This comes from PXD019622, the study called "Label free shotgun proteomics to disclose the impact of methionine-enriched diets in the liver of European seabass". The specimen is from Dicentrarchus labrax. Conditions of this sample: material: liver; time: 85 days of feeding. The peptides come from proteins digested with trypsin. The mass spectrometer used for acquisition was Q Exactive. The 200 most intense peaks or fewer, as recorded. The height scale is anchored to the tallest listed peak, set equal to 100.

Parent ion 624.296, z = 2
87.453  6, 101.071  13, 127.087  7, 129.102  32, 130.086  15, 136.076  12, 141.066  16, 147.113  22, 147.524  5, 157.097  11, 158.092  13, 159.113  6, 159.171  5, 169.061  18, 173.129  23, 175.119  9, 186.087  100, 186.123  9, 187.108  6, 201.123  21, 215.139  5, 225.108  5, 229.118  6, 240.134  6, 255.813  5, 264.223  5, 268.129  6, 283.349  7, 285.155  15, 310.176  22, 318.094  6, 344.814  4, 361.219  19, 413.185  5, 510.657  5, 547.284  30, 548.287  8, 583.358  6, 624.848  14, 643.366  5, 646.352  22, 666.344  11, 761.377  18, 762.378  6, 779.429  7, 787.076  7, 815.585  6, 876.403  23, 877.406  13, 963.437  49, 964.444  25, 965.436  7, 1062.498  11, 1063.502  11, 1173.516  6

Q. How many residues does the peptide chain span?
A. Its length is 12 residues.

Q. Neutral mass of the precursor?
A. A neutral mass of 1246.577 Da follows from (m/z − 1.00728) × 2.

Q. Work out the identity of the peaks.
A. y1 +R (175.119) | y3 +SV (361.219) | y5 +AD (547.284) | y6 +V (646.352) | y7 +D (761.377) | y8 +D (876.403) | y9 +S (963.437) | y10 +V (1062.498) | b2 +AN (186.087) | b3 +V (285.155) | b2-NH3 (169.061) | b3-NH3 (268.129) | a2 (158.092) | int(VS-CO) (159.113) | int(VS) (187.108) | int(SDD) (318.094) | y5 M+1 (548.287) | y7 M+1 (762.378) | y8 M+1 (877.406) | y9 M+1 (964.444) | y10 M+1 (1063.502)

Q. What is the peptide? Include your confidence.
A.
1) ANVSDDVADSVR, probability 0.99

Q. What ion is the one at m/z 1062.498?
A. The signal at m/z 1062.498 corresponds to y10, namely the last 10 residues (VSDDVADSVR), charge 1+.

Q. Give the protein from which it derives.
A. Triosephosphate isomerase (tpi1a, A0A8C4I7E3), residues 194 to 205.

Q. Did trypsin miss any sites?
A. Count: 0.